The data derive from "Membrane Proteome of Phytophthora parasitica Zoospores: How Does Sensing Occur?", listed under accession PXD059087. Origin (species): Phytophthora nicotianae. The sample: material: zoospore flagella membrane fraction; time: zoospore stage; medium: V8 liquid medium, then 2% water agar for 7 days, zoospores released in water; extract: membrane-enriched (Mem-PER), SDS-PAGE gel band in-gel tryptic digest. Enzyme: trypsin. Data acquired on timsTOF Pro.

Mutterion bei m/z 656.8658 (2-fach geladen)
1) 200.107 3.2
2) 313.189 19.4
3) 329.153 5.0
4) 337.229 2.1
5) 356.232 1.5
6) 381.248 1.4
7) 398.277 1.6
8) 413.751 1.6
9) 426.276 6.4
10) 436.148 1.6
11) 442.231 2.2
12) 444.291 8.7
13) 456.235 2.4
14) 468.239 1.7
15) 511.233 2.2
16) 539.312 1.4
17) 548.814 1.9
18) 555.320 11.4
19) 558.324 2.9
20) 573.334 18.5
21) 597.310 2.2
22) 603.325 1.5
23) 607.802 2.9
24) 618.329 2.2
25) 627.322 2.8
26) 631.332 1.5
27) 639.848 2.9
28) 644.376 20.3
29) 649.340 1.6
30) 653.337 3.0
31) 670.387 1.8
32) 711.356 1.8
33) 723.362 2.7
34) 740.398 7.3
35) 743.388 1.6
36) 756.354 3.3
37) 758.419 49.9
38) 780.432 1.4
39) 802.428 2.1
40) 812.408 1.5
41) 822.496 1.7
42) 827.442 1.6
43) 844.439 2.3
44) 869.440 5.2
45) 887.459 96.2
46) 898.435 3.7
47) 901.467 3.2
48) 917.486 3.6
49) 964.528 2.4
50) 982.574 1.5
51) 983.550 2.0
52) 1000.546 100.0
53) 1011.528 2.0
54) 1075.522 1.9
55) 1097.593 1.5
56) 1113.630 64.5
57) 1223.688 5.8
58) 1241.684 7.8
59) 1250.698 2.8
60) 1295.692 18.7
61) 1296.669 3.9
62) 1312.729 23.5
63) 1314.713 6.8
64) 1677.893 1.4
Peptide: AQIIENAEGLVR - very strong, 99%
Modified residues: none
Molecular formula: C56H97N17O19
Bond coverage: 8 of 11
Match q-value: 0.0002
Ion assignments: {"b3+": 313.189, "a4+": 398.277, "b4+": 426.276, "y4+": 444.291, "b5+": 555.320, "y5+": 573.334, "y6+": 644.376, "b7-NH3+": 723.362, "b7+": 740.398, "y7+": 758.419, "b8+": 869.440, "y8+": 887.459, "y9+": 1000.546, "y10+": 1113.630, "y11-H2O+": 1223.688, "y11+": 1241.684, "p+": 1312.729}